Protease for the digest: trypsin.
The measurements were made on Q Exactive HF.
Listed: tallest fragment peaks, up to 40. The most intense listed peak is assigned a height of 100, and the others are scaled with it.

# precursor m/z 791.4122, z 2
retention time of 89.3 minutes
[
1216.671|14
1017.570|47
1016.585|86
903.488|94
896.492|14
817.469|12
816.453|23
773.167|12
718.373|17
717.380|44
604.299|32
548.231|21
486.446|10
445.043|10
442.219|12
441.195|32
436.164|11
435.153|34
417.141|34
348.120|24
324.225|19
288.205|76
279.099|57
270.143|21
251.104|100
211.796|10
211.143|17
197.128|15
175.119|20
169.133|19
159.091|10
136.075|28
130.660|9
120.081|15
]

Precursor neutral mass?
It comes to 1580.810 Da, via (m/z − 1.00728) × 2.

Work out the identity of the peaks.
{"y1": 175.119, "y2": 288.205, "y5": 604.299, "y6": 717.380, "y7": 816.453, "y8": 903.488, "y9": 1016.585, "y11": 1216.671, "b2": 279.099, "b3-H2O": 348.120, "b4-H2O": 435.153, "b5-H2O": 548.231, "a2": 251.104, "imm(Y)": 136.075}

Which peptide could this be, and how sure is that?
1) DYSSIISVLSNDLR [99%]

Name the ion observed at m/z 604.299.
m/z: 604.299 | Ion: y5 | Description: the last 5 residues (SNDLR), charge 1+